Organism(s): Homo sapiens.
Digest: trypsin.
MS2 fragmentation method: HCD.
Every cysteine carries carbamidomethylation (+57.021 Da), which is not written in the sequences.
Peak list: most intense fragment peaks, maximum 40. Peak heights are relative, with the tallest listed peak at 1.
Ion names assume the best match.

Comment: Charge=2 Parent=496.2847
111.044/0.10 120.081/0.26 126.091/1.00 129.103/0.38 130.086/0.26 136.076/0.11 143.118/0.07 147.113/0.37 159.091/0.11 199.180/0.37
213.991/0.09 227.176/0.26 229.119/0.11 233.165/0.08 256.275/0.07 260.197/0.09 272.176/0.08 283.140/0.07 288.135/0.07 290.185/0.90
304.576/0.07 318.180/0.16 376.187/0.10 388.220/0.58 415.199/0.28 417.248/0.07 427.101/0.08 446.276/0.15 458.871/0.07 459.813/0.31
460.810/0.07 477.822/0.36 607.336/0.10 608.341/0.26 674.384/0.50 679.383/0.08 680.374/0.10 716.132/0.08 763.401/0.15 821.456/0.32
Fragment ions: 290.185 -> a2, 674.384 -> y5, 129.103 -> y1-H2O, 147.113 -> y1, 821.456 -> y6, 415.199 -> int. VEW, 120.081 -> immonium F, 130.086 -> y1-NH3, 318.180 -> b2, 446.276 -> y3, 159.091 -> immonium W, 376.187 -> int. FVE, 260.197 -> y2, 143.118 -> a1, 417.248 -> b3
Candidate sequences:
1. [+42.0106]-KFVEWLK (confidence 0.95)
Theoretical neutral mass: 990.5539 Da | Mass error: +1.0 ppm | Stretches of unproven order: none